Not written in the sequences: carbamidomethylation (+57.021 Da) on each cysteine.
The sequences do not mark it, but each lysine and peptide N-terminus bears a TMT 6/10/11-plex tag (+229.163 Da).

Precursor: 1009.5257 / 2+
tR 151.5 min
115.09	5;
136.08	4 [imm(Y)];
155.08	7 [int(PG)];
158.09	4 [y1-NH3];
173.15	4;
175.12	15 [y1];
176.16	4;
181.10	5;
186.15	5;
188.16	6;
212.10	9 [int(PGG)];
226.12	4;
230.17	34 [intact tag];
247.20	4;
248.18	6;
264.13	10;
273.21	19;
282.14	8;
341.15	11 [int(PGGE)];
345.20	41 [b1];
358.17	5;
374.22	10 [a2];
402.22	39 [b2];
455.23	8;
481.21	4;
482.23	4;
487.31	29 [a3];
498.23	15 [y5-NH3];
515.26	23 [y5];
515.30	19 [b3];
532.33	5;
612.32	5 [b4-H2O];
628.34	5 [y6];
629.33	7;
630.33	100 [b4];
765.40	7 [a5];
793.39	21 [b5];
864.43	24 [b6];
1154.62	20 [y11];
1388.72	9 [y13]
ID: DGIDYAPTTVQLPGGER
ID confidence: almost certain
Modifications: only the fixed ones
Elemental formula: C85[13C]4H141N22[15N]O30
Theoretical neutral mass: 2017.0319 Da
Cleavages seen: 9 of 16
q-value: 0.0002
Protein: Oxygen-evolving enhancer protein 1 of photosystem II (PSBO_2, R1D369)
Location: 164-180
Protein's organism: Emiliania huxleyi
Neutral mass: 2017.037 Da
Order not fixed by the main ion series: P7-Q11, P13-E16

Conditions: The sample derives from Emiliania huxleyi. Proteins were subjected to digestion with trypsin. Tandem mass spectra were obtained on Q Exactive HF by means of HCD fragmentation.